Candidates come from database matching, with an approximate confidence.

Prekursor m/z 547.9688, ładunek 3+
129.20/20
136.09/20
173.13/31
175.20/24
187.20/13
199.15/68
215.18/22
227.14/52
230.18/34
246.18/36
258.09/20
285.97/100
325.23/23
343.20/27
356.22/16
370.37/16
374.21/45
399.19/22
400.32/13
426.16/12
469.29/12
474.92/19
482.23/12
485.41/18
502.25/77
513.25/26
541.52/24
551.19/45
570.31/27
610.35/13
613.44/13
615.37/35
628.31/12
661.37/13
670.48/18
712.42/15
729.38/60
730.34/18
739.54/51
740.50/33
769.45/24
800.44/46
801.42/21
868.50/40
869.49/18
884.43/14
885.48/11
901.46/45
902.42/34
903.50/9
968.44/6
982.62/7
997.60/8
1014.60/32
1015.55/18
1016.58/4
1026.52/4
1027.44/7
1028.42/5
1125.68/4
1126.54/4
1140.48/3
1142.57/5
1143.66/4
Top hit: DGIITQLTANLQQAR
Reliability: 99%
Also possible: n/a
Mods: none; Precursor error: -0.0 ppm; Intensity explained: 43%; Protein: A-kinase anchor protein 9 (Akap9, Q70FJ1); Precursor neutral mass: 1640.885 Da
Peak assignments: 502.25 -> y4 | 729.38 -> y6 | 800.44 -> y7 | 901.46 -> y8 | 374.21 -> y3 | 246.18 -> y2 | 615.37 -> y5 | 1014.60 -> y9 | 173.13 -> b2 | 175.20 -> y1 | 399.19 -> b4 | 801.42 -> y7+i | 258.09 -> a3 | 730.34 -> y6+i | 1015.55 -> y9+i | 356.22 -> y3-H2O | 712.42 -> y6-NH3 | 884.43 -> y8-NH3 | 613.44 -> y11-H2O²⁺ | 610.35 -> b6-H2O | 628.31 -> b6 | 482.23 -> b5-H2O | 1027.44 -> b10 | 1028.42 -> b10+i | 1142.57 -> y10 | 1125.68 -> y10-NH3 | 1143.66 -> y10+i | 1140.48 -> b11

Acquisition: Sample: Mus musculus. Experimental condition: strain: Swiss; material: brain synaptic membrane fraction; time: postnatal day 15. Digest: trypsin. How were the spectra acquired? On Orbitrap Fusion, using HCD. MS2 resolution: low (0.5 m/z tolerance).